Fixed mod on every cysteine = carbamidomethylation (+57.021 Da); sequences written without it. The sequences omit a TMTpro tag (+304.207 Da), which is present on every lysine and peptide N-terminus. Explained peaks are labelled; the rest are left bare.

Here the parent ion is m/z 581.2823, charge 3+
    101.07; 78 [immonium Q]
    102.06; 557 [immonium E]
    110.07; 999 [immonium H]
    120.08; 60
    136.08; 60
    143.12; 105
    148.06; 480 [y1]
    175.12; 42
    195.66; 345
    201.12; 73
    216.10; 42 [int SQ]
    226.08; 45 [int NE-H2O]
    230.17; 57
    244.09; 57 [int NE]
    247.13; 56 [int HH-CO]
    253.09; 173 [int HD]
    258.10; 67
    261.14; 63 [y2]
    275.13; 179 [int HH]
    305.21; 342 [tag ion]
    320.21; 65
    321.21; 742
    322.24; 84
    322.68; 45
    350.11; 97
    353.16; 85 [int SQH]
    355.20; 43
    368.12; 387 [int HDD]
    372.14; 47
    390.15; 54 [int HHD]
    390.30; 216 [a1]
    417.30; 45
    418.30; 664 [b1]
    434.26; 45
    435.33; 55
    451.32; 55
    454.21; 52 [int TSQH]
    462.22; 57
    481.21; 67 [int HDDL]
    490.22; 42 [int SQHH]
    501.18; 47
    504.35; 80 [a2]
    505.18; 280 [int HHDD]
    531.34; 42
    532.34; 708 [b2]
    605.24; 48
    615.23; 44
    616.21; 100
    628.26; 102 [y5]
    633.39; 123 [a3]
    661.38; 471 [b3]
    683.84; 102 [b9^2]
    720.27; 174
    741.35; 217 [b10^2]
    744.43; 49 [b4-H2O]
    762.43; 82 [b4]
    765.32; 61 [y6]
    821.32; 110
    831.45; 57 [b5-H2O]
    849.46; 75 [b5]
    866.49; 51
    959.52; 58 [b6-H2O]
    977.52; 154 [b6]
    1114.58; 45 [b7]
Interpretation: INETSQHHDDLE (prob. 99%)
Modifications: only the fixed ones
Elemental formula: C66[13C]7H113N19[15N]2O28
Theoretical neutral mass: 1740.8239 Da
Error: +0.6 ppm
Intensity explained: 72%
Bonds covered: 10 of 11
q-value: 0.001
Protein match: Vimentin (VIM, P08670)
Species: Homo sapiens
Termini: one end was not made by the enzyme
Residues whose order the peaks leave open: H8-D9

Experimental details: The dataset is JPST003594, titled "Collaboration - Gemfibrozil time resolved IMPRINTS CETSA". The specimen is from Homo sapiens. Experimental condition: strain: PC3; fraction: 17. Enzyme used for proteolysis: trypsin. The measurements used Q Exactive as the mass spectrometer and HCD for fragmentation.